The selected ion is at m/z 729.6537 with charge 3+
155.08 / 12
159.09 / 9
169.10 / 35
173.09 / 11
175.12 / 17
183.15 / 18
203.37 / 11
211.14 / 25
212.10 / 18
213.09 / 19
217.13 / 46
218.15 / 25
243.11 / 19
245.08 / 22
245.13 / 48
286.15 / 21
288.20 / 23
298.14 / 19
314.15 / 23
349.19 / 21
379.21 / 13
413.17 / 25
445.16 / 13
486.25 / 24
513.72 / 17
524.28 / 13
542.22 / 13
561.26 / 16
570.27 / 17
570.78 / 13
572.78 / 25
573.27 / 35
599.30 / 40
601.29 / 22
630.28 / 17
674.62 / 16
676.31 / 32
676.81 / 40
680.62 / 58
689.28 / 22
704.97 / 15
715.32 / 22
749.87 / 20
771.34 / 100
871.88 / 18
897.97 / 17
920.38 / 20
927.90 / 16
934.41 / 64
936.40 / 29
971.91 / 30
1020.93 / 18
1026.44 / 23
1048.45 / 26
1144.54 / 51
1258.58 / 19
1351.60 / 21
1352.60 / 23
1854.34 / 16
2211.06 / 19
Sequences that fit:
* FPAEDEFPDLSSHNN[+0.9840]HMAK (prob. 70%)
* FPAEDEFPDLSSHN[+0.9840]NHMAK (prob. 25%)
The peaks do not settle the modification site.
Precursor neutral mass: 2185.939 Da
Peak identities for the first candidate:
m/z 217.13: a2
m/z 218.15: y2
m/z 245.13: b2
m/z 298.14: internal PAE
m/z 349.19: y3
m/z 413.17: internal PAED
m/z 445.16: internal AEDE
m/z 486.25: y4
m/z 513.72: y9++
m/z 542.22: b5-H2O
m/z 561.26: y10-H2O++
m/z 570.27: y10++
m/z 601.29: y5
m/z 676.31: y12++
m/z 676.81: y12++ isotope
m/z 689.28: b6
m/z 715.32: y6
m/z 871.88: y15++
m/z 927.90: y16-NH3++
m/z 936.40: y16++
m/z 971.91: y17++
m/z 1020.93: b18++
m/z 1026.44: y9
m/z 1351.60: y12
m/z 1352.60: y12 isotope

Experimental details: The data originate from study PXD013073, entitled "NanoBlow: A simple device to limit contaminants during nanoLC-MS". Taxonomy: Mus musculus. Sample details: material: brain tryptic digest; dose: 100 ng peptide injected. Proteins were proteolysed with trypsin. Mass spectrometer Q Exactive, fragmentation HCD.